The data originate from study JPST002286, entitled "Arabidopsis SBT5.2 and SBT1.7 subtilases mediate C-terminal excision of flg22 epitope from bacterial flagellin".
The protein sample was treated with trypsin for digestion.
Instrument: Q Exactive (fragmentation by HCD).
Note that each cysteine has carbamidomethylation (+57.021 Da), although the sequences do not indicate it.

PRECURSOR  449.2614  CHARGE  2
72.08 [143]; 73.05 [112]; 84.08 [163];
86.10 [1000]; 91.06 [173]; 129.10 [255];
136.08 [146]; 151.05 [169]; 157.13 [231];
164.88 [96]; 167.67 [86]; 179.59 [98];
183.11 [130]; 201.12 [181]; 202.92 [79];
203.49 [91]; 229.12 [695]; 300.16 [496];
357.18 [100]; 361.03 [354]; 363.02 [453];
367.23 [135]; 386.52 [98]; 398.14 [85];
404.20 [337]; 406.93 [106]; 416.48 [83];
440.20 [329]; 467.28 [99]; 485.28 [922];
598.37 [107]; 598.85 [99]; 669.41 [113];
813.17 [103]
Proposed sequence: DLLANVPR
Conf.: 0.75
Other candidates: DLALNVPR (0.05); anything else (0.20)
The peaks leave doubt about the order of one residue pair.
Neutral mass: 896.508 Da
What each peak is (first sequence):
86.10	Imm-L/I
485.28	y4
229.12	b2
201.12	a2
72.08	Imm-V
669.41	y6
467.28	y4-H2O